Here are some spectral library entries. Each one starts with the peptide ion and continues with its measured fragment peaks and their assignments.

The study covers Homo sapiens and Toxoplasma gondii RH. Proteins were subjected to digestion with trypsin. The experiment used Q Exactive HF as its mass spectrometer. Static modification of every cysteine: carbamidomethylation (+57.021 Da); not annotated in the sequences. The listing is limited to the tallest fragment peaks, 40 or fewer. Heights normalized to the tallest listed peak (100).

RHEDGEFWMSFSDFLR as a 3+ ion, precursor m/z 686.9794
120.081 7 Imm-F
136.076 3
159.092 5 Imm-W
175.119 4 y1
229.120 2
233.129 5
261.125 2
300.156 4
385.250 3
435.273 7 y3
444.282 9
530.238 2
538.233 7 b4
550.300 3 y4
557.320 2
559.356 3
575.332 2
586.307 2
603.328 10
626.398 15
637.334 13 y5
639.371 2
670.390 5
714.416 15
716.420 5
722.393 5
724.298 26 b6
739.485 12
784.397 17 y6
793.379 6
831.447 13
843.380 17
851.483 28
871.414 100 y7
944.534 6
964.555 10
1002.478 40 y8
1029.462 15
1057.448 15 b8
1113.582 13
Match confidence: 99%

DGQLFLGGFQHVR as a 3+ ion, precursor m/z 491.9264
120.081 6 Imm-F
172.072 1
173.056 2 b2
175.119 3 y1
185.165 1
190.083 2
197.129 1
233.165 7 LF-CO internal
244.166 2
261.160 3 LF internal
274.189 1 y2
283.103 2 b3-H2O
301.115 4 b3
369.176 1
372.198 2 y6^2
394.222 1 y3-NH3
400.712 8 y7^2
411.247 8 y3
457.255 3 y8^2
478.266 1
499.234 1
522.278 2 y4-NH3
527.233 2
539.306 10 y4
543.363 4
591.342 1
598.321 2
613.369 2
622.332 2
626.304 3
640.316 2
658.386 6
686.375 7 y5
727.374 2
743.394 12 y6
771.473 16
783.397 8 y7-NH3
800.417 100 y7
913.503 39 y8
1060.559 6
Match confidence: 99%

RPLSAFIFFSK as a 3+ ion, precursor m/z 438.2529
120.081 29 Imm-F
129.102 3 y1-H2O
175.119 4 b3-H2O^2
219.150 12
233.165 11
234.145 15 y2
247.144 3
254.156 3
261.160 6
267.150 6
295.145 3
367.246 3 b3
381.214 21 y3
387.272 10
400.725 6
406.925 5
422.956 3
426.286 3 a4
429.237 11
436.267 18 b4-H2O
440.264 19
454.279 15 b4
477.703 7
479.761 20
497.321 40 a5
510.272 4 y4-H2O
525.316 65 b5
528.282 49 y4
536.309 4
584.291 4
627.367 6
629.398 23
641.367 24 y5
644.389 62 a6
653.373 38
672.384 76 b6
757.479 19
800.446 26
857.463 92
958.509 100
Match confidence: 99%

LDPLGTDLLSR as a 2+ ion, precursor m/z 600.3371
120.081 2
129.103 2
136.076 2
159.092 2
175.119 3 y1
183.150 5 PL-CO internal
187.145 3
201.124 3 a2
211.144 2 PL internal
229.117 2 b2
286.141 2
476.756 4
486.281 10 y9^2
488.320 8 y4
562.757 2
594.764 3
603.344 4 y5
704.402 8 y6
707.343 2
713.315 3
716.385 4
731.411 2
743.407 7 y7-H2O
761.417 100 y7
766.343 2
777.367 2
815.847 3
824.410 3
837.442 2
844.491 4
856.500 7
874.502 52 y8
899.393 6
903.454 3
919.495 5
952.497 6
963.389 3
971.555 42 y9
989.484 7
1124.509 15
Match confidence: 99%

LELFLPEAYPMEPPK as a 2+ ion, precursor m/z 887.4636
215.140 3 a2
233.166 3 LF-CO internal
243.134 12 b2
244.167 5 y2
261.161 4 LF internal
298.141 4 PEA internal
341.219 20 y3
356.218 14 b3
390.204 5 ELF internal
433.211 3
461.205 7 PEAY internal
470.262 4 y4
475.295 6 a4
503.285 4 b4
611.318 3
620.340 6
698.356 33 y6
719.412 4
724.330 3
759.411 4
775.395 6
790.347 7
816.411 3
818.339 27
833.485 3
856.392 4
859.411 5
861.420 13 y7
875.462 8
882.472 16
915.396 5
932.452 11 y8
979.477 5
981.540 5
1005.466 4
1061.511 8
1118.554 8
1158.552 100 y10
1255.626 8
1271.647 15 y11
Match confidence: 99%